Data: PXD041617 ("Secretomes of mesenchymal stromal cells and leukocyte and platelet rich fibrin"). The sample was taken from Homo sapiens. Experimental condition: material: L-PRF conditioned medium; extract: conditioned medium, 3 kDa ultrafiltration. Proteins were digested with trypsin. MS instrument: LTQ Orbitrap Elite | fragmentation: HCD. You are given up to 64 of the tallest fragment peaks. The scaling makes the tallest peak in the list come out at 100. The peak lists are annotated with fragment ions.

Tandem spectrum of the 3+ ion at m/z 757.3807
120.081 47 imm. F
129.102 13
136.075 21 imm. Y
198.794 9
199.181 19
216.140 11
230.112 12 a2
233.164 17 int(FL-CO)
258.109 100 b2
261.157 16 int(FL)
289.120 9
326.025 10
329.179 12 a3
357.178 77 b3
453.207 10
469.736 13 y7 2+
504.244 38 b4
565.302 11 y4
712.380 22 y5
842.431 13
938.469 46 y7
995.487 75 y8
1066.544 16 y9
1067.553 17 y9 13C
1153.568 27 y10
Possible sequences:
* [Carbamyl]-DVVFLIDGSQSAGPEFQYVR - very low